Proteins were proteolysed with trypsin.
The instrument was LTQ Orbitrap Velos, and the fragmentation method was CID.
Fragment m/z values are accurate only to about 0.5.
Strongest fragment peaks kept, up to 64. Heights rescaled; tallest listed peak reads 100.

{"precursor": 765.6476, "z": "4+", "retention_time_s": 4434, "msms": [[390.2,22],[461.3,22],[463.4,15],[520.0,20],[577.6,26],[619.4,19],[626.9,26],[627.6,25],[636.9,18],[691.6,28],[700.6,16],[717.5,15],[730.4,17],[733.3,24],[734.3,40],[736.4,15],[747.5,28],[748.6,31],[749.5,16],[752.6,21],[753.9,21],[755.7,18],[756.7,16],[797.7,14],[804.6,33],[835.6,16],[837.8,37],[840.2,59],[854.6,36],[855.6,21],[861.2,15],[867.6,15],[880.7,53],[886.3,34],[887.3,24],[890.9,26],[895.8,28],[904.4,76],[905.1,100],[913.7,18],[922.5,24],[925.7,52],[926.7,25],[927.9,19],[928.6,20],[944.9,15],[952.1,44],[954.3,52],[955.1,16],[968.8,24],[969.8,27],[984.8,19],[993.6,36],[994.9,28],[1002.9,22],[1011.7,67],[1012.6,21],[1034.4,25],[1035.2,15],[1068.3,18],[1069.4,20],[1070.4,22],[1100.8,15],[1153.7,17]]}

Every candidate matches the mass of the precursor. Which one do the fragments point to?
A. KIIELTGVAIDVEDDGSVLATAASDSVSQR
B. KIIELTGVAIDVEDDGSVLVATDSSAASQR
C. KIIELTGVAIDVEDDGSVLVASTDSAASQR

C; KIIELTGVAIDVEDDGSVLVASTDSAASQR. Counting the matched b and y ions gives 19 for A, 24 for B and 26 for C.

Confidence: very strong
Peak identities: y18²⁺ 904.4 | y20²⁺ 1011.7 | y17²⁺ 840.2 | b9 925.7 | y19²⁺ 954.3 | y7 734.3 | b8 854.6 | y10 993.6 | b13²⁺ 691.6 | b11²⁺ 577.6 | b9+i 926.7 | b20²⁺ 1034.4 | y9 922.5 | y4 461.3 | y3 390.2 | b8+i 855.6 | b10²⁺ 520.0 | y6 619.4 | b19²⁺ 984.8 | y21²⁺ 1068.3 | b7 755.7 | b11 1153.7 | b9²⁺ 463.4